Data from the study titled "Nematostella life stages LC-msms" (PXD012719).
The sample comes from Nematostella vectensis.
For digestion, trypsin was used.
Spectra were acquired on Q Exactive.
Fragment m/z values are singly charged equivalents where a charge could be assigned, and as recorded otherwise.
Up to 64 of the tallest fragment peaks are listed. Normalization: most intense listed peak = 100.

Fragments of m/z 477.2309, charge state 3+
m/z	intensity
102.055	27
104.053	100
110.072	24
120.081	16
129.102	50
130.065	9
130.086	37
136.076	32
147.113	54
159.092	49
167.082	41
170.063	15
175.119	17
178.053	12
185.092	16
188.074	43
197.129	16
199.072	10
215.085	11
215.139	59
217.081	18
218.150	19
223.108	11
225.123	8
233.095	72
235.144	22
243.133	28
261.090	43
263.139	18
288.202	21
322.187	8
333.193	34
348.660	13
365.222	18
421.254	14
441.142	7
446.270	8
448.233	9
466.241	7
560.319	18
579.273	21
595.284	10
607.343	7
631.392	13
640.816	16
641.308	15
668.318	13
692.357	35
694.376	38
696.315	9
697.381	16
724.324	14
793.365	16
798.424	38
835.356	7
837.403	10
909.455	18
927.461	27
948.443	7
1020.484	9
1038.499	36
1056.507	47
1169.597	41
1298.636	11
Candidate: MELEETHNIWK [99%]
Modified residues: none
Molecular formula: C63H96N16O20S
Calculated mass: 1428.6708 Da
Share of listed intensity explained: 59%
Backbone bonds with an ion: 10 of 10
Protein's organism: Nematostella vectensis
Measured neutral mass: 1428.671 Da
Order not shown by the fragments: none
Identified fragments: imm. E at 102.06; imm. M at 104.05; imm. H at 110.07; y1-H2O at 129.10; y1-NH3 at 130.09; y1 at 147.11; imm. W at 159.09; EL-CO internal at 215.14; EL-H2O internal at 225.12; a2 at 233.10; EL internal at 243.13; b2 at 261.09; y2 at 333.19; y3 at 446.27; THNI internal at 466.24; y4 at 560.32; y10-H2O++ at 640.82; y10-NH3++ at 641.31; y5 at 697.38; y6 at 798.42; y7-H2O at 909.46; y7 at 927.46; y8-H2O at 1038.50; y8 at 1056.51; y9 at 1169.60; y10 at 1298.64